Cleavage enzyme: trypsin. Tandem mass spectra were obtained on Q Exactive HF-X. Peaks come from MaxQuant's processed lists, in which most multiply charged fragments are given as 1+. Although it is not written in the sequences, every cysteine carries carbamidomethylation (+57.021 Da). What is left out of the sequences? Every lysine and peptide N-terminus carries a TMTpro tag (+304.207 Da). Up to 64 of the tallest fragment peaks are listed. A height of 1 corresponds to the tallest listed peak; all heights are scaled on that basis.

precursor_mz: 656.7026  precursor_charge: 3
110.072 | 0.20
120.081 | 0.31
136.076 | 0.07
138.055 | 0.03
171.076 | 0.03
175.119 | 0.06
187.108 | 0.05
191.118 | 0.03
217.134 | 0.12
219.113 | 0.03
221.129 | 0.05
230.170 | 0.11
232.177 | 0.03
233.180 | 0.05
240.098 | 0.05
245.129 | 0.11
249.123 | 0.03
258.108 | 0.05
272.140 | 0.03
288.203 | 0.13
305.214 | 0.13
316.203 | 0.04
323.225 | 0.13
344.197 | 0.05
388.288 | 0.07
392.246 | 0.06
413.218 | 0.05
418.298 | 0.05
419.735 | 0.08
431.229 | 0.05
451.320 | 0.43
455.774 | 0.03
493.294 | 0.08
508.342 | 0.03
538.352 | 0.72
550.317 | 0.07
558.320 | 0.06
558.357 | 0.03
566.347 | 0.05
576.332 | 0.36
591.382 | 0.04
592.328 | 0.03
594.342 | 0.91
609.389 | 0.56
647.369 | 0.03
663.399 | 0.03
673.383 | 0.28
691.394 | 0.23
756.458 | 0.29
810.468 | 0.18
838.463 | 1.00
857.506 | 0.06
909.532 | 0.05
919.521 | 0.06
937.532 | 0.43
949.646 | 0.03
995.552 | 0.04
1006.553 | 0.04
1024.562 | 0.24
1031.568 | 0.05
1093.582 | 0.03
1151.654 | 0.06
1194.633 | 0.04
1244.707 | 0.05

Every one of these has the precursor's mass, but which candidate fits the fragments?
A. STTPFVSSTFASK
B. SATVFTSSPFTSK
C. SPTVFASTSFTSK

Option: A; peptide: STTPFVSSTFASK. Matching the b and y ions to the spectrum gives 13 for A, 5 for B and 3 for C.

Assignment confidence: 99%
Identified fragments:
451.32 y1 +K
538.35 y2 +S
609.39 y3 +A
756.46 y4 +F
857.51 y5 +T
1031.57 y7 +SS
392.25 b1 +S
493.29 b2 +T
594.34 b3 +T
691.39 b4 +P
838.46 b5 +F
937.53 b6 +V
1024.56 b7 +S
591.38 y3-H2O
576.33 b3-H2O
673.38 b4-H2O
919.52 b6-H2O
1006.55 b7-H2O
1093.58 b8-H2O
1194.63 b9-H2O
566.35 a3
663.40 a4
810.47 a5
909.53 a6
187.11 internal VS
191.12 internal FA-CO
217.13 internal PF-CO
219.11 internal FA
221.13 internal TF-CO
245.13 internal PF
249.12 internal TF
344.20 internal PFV
431.23 internal PFVS
120.08 immonium F
305.21 whole tag